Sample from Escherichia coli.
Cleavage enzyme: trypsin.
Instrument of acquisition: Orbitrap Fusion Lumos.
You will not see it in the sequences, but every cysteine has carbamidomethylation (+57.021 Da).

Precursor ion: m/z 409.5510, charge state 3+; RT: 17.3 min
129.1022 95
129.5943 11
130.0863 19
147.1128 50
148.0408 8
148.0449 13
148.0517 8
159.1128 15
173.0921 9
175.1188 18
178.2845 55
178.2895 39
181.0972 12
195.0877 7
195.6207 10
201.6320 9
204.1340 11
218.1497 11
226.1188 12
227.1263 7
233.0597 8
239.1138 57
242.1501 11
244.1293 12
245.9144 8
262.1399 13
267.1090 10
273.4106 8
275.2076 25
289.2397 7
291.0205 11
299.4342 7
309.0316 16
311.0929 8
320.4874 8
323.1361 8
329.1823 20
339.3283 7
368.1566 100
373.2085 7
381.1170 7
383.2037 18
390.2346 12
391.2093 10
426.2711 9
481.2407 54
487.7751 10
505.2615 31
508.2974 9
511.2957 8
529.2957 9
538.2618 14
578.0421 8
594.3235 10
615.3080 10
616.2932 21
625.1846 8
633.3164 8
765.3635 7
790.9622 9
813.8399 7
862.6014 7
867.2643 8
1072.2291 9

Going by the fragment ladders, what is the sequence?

The precursor m/z of 409.5510 at charge 3+ translates to a neutral mass of 1225.631 Da.

y series, read from the C-terminus, beginning at water plus a proton (19.018):
y1 147.1128: +128.0950 = K
y2 275.2076: +128.0948 = K
y3 390.2346: +115.0270 = D
y4 505.2615: +115.0269 = D
y5 633.3164: +128.0549 = Q
From the last y ion to the intact peptide (MH+): 593.32 = unidentified residues

b-ion series, N-terminus onward, starting at 1.007 (a proton):
b2 239.1138: +238.1065 = maybe H + T; order not shown
b3 368.1566: +129.0428 = E
b4 481.2407: +113.0841 = L/I
b5 594.3235: +113.0828 = L/I

What the steps support is <gap 238.1065>ELLQDDKK; they leave the rest open. Mass does not tell L from I, so L stands for either.

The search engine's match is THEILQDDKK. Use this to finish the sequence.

238.1065 = TH (calculated 238.107)
Peptide mass: 1225.630 Da (calculated).

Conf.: firm
Peak labels: b3 = 368.1566 | y1-H2O = 129.1022 | b2 = 239.1138 | b4 = 481.2407 | y1 = 147.1128 | y4 = 505.2615 | y2 = 275.2076 | y5-NH3 = 616.2932 | y1-NH3 = 130.0863 | y4-H2O^2 = 244.1293 | y3 = 390.2346 | y2-NH3^2 = 129.5943 | int LQ = 242.1501 | b5 = 594.3235 | y3^2 = 195.6207 | y5-H2O = 615.3080 | int HE = 267.1090 | y5 = 633.3164 | y3-NH3 = 373.2085